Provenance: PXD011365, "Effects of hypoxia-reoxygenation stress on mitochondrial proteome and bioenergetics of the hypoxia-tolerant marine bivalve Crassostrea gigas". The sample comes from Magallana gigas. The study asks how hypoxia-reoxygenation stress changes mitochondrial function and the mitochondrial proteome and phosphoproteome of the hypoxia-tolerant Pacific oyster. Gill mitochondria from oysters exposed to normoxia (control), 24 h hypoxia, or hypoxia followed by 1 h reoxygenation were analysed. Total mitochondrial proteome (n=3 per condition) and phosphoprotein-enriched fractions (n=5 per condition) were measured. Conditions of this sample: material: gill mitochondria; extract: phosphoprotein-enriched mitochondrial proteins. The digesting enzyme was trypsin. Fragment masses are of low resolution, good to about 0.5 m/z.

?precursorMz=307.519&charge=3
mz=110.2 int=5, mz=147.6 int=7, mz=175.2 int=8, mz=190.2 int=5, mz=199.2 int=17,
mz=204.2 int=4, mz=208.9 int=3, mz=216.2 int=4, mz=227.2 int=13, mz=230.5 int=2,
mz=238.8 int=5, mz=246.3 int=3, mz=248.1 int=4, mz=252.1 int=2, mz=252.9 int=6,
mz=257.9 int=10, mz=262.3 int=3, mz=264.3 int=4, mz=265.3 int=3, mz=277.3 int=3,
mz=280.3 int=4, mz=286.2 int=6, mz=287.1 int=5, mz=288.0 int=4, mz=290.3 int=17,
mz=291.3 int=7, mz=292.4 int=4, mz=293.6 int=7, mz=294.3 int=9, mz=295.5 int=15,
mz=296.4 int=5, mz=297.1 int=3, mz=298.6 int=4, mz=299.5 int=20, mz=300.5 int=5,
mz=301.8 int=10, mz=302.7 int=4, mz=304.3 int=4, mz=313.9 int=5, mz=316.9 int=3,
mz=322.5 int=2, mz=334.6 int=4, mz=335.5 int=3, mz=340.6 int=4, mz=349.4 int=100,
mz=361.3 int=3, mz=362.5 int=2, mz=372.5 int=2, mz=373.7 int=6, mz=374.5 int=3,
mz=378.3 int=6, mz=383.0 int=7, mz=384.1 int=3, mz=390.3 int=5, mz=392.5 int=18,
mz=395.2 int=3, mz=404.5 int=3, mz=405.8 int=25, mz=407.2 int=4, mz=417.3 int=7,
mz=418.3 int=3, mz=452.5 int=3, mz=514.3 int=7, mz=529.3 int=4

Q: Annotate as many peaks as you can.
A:
y6++	392.5
precursor-H2O+++	301.8
y4++	257.9
b2+	294.3
y1+	175.2
y4+	514.3
y3+	417.3
b3+	407.2
y2+	304.3
y3+ 13C	418.3

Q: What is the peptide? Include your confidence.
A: {"HRLPLER": "99%"}

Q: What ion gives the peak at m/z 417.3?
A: The identity of the m/z 417.3 peak is y3+: the last 3 residues (LER), charge 1+.

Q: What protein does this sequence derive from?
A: Galectin domain-containing protein (A0A8W8I7D3), residues 529 to 535; the same sequence is also encoded elsewhere (other genes: 3).